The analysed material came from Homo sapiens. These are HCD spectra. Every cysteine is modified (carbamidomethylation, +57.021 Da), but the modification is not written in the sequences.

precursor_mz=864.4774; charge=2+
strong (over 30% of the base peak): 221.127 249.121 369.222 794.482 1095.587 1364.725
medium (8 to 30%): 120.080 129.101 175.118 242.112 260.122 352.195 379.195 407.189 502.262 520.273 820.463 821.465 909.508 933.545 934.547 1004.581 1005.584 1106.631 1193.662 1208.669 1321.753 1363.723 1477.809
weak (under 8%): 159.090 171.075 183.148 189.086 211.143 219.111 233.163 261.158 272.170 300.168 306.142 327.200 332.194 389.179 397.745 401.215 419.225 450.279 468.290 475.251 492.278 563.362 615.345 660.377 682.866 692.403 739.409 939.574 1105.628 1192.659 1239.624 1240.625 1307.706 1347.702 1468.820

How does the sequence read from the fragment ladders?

Precursor m/z = 864.4774, charge = 2+, neutral mass = 1726.940 Da.

y series, C-terminal end first, starting from the mass of water plus a proton (19.018):
y1 175.118: +156.100 = R
y2 272.170: +97.052 = P
y3 369.222: +97.052 = P
y4 468.290: +99.068 = V
y 794.482: +326.192 = a gap (residues unknown)
y 909.508: +115.026 = D
y 1095.587: +186.079 = W
y 1208.669: +113.082 = L/I
y 1321.753: +113.084 = L/I
y 1468.820: +147.067 = F
MH+ - last y ion: 259.13 = a mass that would fit K + M

b series, N-terminal end first, starting from the mass of a proton (1.007):
b2 189.086: +188.079 = a mass that would fit G + M, or S + T
b3 260.122: +71.036 = A
b4 407.189: +147.067 = F
b5 520.273: +113.084 = L/I

Partial sequence: (188.079 Da)AFLLWD(326.192 Da)VPPR. I and L are not distinguished.

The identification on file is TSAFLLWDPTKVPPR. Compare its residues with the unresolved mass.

The gap of 188.079 is TS, calculated 188.080.
The gap of 326.192 is PTK, calculated 326.195.
Total: 1726.941 Da calculated, 1726.940 Da from the precursor.

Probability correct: 0.99
Peaks accounted for: 120.080: imm F; 159.090: imm W; 171.075: b2-H2O; 175.118: y1; 189.086: b2; 219.111: int(AF); 233.163: int(FL-CO); 242.112: b3-H2O; 260.122: b3; 261.158: int(FL); 272.170: y2; 300.168: int(LW); 306.142: int(SAF); 327.200: int(PTK); 332.194: int(AFL); 352.195: y3-NH3; 369.222: y3; 379.195: a4; 389.179: b4-H2O; 397.745: y7++; 407.189: b4; 419.225: int(SAFL); 450.279: y4-H2O; 468.290: y4; 492.278: a5; 502.262: b5-H2O; 520.273: b5; 615.345: b6-H2O; 794.482: y7; 909.508: y8; 1095.587: y9; 1208.669: y10; 1321.753: y11; 1468.820: y12